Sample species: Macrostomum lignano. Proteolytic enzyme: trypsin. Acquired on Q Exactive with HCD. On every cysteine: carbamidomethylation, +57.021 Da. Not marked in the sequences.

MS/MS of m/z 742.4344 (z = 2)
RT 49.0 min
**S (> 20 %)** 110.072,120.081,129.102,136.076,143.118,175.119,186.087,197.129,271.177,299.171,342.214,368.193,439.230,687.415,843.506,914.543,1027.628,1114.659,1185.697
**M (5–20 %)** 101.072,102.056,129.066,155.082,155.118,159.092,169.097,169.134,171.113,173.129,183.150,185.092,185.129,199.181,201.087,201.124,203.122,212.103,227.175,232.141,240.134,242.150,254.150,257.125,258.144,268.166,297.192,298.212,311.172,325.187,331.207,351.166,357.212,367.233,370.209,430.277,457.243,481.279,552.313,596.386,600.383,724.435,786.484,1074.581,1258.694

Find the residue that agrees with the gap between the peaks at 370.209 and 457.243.
The match is serine (S): gap 87.034, residue mass 87.032.

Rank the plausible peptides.
GAGLASLAGVSAVVVGR
Confidence: 99%
Other contenders: none found

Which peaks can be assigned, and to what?
  175.119 y1 +R
  232.141 y2 +G
  331.207 y3 +V
  430.277 y4 +V
  600.383 y6 +AV
  687.415 y7 +S
  786.484 y8 +V
  843.506 y9 +G
  914.543 y10 +A
  1027.628 y11 +L
  1114.659 y12 +S
  1185.697 y13 +A
  129.066 b2 +GA
  186.087 b3 +G
  299.171 b4 +L
  370.209 b5 +A
  457.243 b6 +S
  439.230 b6-H2O
  552.313 b7-H2O
  101.072 a2
  271.177 a4
  342.214 a5
  143.118 int. GL-CO
  171.113 int. GL
  173.129 int. SL-CO
  185.129 int. LA
  201.124 int. SL
  240.134 int. VSA-H2O
  242.150 int. AGL
  258.144 int. VSA
  298.212 int. VVV
  357.212 int. VSAV

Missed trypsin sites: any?
No.